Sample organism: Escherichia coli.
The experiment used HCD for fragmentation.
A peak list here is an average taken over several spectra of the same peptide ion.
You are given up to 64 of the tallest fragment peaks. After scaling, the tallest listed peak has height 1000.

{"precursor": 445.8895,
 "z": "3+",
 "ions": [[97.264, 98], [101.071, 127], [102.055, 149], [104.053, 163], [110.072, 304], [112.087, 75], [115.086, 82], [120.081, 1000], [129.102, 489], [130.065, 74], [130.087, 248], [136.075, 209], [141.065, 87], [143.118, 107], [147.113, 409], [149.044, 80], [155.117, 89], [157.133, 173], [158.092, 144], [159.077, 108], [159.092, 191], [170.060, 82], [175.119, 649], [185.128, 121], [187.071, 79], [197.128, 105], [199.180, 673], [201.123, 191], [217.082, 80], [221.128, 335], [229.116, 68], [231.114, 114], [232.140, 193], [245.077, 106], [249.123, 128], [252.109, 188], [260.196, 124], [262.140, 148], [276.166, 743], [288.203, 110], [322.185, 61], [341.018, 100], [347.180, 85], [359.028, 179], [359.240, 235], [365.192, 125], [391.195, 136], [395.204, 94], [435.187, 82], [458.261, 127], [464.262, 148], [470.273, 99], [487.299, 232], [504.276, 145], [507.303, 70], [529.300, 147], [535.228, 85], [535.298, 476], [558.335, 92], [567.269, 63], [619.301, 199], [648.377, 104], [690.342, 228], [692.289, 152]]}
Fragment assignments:
101.071,Q immonium
102.055,E immonium
112.087,R-NH3 immonium
120.081,F immonium
158.092,y1-NH3
175.119,y1
221.128,a2
231.114,b2-H2O
249.123,b2
288.203,y2
359.240,y3
435.187,b4
470.273,y4-NH3
487.299,y4
558.335,y5
Rank 1: TFADVDEAQALR (prob. 99%)
Chemical formula: C57H90N16O21; Theoretical neutral mass: 1334.6466 Da; Intensity explained: 29%; Protein match: Copper-exporting P-type ATPase (copA, Q59385); Taxon: Escherichia coli